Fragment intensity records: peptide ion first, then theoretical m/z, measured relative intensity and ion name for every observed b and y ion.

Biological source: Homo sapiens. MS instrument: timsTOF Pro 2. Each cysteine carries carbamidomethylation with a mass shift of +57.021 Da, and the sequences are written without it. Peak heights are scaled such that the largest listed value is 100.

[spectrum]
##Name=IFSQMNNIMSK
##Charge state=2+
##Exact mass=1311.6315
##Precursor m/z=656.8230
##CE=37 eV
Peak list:
261.1598|34 [b2] 365.1853|61 [y3] 476.2504|52 [b4] 478.2694|54 [y4] 592.3123|55 [y5]
607.2908|46 [b5] 706.3552|82 [y6] 835.3767|31 [b7] 837.3957|100 [y7] 948.4608|55 [b8]
965.4543|30 [y8] 1052.4863|63 [y9] 1199.5547|41 [y10]

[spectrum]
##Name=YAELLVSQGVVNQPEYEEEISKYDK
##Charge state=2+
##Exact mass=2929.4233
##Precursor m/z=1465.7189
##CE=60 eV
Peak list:
425.2031|100 [y3] 553.2980|84 [y4] 689.3868|56 [b6] 904.4775|68 [b8] 961.4989|66 [b9]
1011.4993|10 [y8] 1401.7373|10 [b13]

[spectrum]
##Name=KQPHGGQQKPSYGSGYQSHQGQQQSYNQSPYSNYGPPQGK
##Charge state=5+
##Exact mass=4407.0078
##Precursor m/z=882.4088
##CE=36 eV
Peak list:
474.2327|72 [y9 2+] 495.2674|100 [b9 2+] 526.2984|48 [y5] 583.3198|79 [y6] 604.2908|63 [y11 2+]
647.8068|95 [y12 2+] 668.8415|80 [b12 2+] 746.3832|67 [y7] 860.4261|45 [y8] 861.4326|49 [b8]
947.4581|50 [y9] 989.5275|34 [b9] 1183.5547|61 [b22 2+] 1207.5742|45 [y11] 1294.6062|48 [y12]
1311.6133|85 [b24 2+]

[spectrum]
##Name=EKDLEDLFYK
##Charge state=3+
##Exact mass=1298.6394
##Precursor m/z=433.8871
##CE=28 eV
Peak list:
310.1761|43 [y2] 373.1718|50 [b3] 457.2445|100 [y3] 486.2558|43 [b4] 570.3286|52 [y4]
615.2985|23 [b5] 685.3555|35 [y5] 730.3254|43 [b6] 814.3981|7 [y6] 843.4094|26 [b7]

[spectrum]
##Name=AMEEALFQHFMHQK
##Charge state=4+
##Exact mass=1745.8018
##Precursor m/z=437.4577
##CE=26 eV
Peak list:
275.1714|100 [y2] 412.2303|65 [y3] 543.2708|78 [y4] 551.7662|76 [y8 2+] 708.3481|90 [y11 2+]
736.8261|8 [b12 2+] 772.8694|87 [y12 2+] 827.3981|9 [y6] 920.4182|85 [b8]

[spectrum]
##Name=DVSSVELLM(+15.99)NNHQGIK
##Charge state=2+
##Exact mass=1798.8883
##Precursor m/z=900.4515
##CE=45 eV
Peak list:
389.1667|8 [b4] 445.2769|100 [y4] 488.2351|70 [b5] 617.2777|63 [b6] 696.3787|84 [y6]
730.3618|94 [b7] 810.4217|52 [y7] 843.4458|53 [b8] 957.4571|89 [y8] 990.4812|35 [b9]
1070.5411|80 [y9] 1183.6252|42 [y10] 1312.6678|46 [y11] 1411.7362|27 [y12] 1483.6846|55 [b13]
1540.7061|58 [b14] 1585.8003|49 [y14]

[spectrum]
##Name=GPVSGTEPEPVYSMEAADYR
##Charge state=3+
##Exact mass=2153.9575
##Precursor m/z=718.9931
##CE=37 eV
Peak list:
338.1823|66 [y2] 499.2511|52 [b6] 524.2463|72 [y4] 595.2834|18 [y5] 628.2937|56 [b7]
724.3260|56 [y6] 725.3464|52 [b8] 764.3428|100 [y13 2+] 854.3890|31 [b9] 855.3665|75 [y7]
879.3880|33 [y15 2+] 942.3986|70 [y8] 951.4418|61 [b10] 1050.5103|39 [b11] 1105.4619|53 [y9]
1204.5303|61 [y10] 1300.6056|35 [b13] 1301.5830|66 [y11]

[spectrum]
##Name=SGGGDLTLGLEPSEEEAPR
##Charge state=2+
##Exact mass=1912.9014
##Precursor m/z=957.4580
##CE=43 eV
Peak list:
343.2088|25 [y3] 374.1306|45 [b5] 487.2147|21 [b6] 588.2624|65 [b7] 601.2940|40 [y5]
701.3464|58 [b8] 730.3366|14 [y6] 758.3679|30 [b9] 817.3687|52 [y7] 871.4520|31 [b10]
914.4214|63 [y8] 1000.4946|26 [b11] 1043.4640|31 [y9] 1156.5481|26 [y10] 1213.5696|100 [y11]
1326.6536|40 [y12] 1427.7013|19 [y13]

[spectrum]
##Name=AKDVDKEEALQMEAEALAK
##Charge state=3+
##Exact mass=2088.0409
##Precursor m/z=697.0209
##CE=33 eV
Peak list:
200.1394|54 [b2] 402.2711|40 [y4] 529.2617|100 [b5] 614.3144|50 [b11 2+] 679.8347|53 [b12 2+]
731.3934|40 [y7] 779.8745|67 [b14 2+] 838.4140|43 [y15 2+] 862.4339|49 [y8] 879.9144|58 [b16 2+]
945.4617|40 [y17 2+] 986.4789|53 [b9] 990.4924|33 [y9] 1174.6136|20 [y11]

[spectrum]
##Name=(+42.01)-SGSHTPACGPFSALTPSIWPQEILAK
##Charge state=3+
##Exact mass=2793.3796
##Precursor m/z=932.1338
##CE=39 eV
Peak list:
512.2100|89 [b5] 573.3607|73 [y5] 757.3406|90 [b15 2+] 798.4720|88 [y7] 984.5513|79 [y8]
1281.7201|27 [y11] 1299.5422|63 [b13] 1382.7678|100 [y12]

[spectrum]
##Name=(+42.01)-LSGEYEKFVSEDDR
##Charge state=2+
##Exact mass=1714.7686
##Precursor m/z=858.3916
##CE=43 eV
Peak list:
405.1729|51 [y3] 534.2155|55 [y4] 592.2613|100 [b5] 849.3989|66 [b7] 1182.5677|42 [b10]
1287.5852|8 [y10] 1311.6104|50 [b11]

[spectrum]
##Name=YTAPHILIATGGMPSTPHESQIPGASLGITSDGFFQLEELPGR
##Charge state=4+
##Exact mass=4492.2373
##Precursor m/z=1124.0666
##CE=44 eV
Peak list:
232.1404|54 [y2] 329.1932|100 [y3] 336.1554|45 [b3] 442.2773|53 [y4] 455.2633|27 [b8 2+]
471.2562|37 [y8 2+] 544.7904|72 [y9 2+] 570.2671|23 [b5] 571.3198|55 [y5] 598.3271|45 [b12 2+]
618.3246|49 [y10 2+] 663.8474|88 [b13 2+] 683.3511|25 [b6] 700.3624|65 [y6] 704.3488|32 [y12 2+]
712.3738|53 [b14 2+] 747.8648|47 [y13 2+] 796.4352|22 [b7] 798.3887|36 [y14 2+] 813.4465|48 [y7]
854.9307|23 [y15 2+] 854.9400|46 [b17 2+] 883.4414|40 [y16 2+] 909.5193|17 [b8] 923.4694|27 [b18 2+]
939.9835|39 [y17 2+] 941.5051|46 [y8] 980.5564|30 [b9] 983.4995|33 [y18 2+] 987.9907|53 [b19 2+]
1031.5067|60 [b20 2+] 1081.6040|22 [b10] 1088.5735|39 [y9] 1095.5360|4 [b21 2+] 1096.0552|4 [y21 2+]
1152.0781|63 [b22 2+] 1152.5972|44 [y22 2+] 1195.6470|20 [b12] 1200.6045|38 [b23 2+] 1229.1152|38 [b24 2+]
1235.6418|25 [y10] 1264.6338|37 [b25 2+] 1292.6633|37 [y11] 1308.1498|39 [b26 2+] 1326.6875|39 [b13]
1364.6918|17 [b27 2+] 1393.1932|38 [y26 2+] 1393.2025|30 [b28 2+] 1407.6903|31 [y12] 1441.7196|4 [y27 2+]
1449.7445|30 [b29 2+] 1494.7223|46 [y13] 1500.2684|41 [b30 2+] 1510.7722|16 [b15] 1595.7700|13 [y14]
1629.8086|34 [b33 2+]

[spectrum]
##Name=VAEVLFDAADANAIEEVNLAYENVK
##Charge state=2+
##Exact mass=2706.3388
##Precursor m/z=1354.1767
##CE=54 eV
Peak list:
300.1554|68 [b3] 360.2242|62 [y3] 399.2238|85 [b4] 489.2667|100 [y4] 512.3079|8 [b5]
652.3301|75 [y5] 659.3763|38 [b6] 723.3672|61 [y6] 774.4033|38 [b7] 836.4512|65 [y7]
845.4404|55 [b8] 916.4775|61 [b9] 950.4942|42 [y8] 1031.5044|21 [b10] 1049.5626|83 [y9]
1102.5415|67 [b11] 1178.6052|26 [y10] 1216.5845|30 [b12] 1287.6216|34 [b13] 1307.6478|83 [y11]
1400.7056|22 [b14] 1420.7318|8 [y12] 1605.8119|21 [y14]

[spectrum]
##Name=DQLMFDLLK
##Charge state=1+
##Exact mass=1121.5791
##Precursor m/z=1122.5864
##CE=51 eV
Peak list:
260.1969|52 [y2] 357.1768|100 [b3] 373.2809|81 [y3] 488.2173|50 [b4] 750.3127|97 [b6]
863.3968|67 [b7] 976.4808|68 [b8]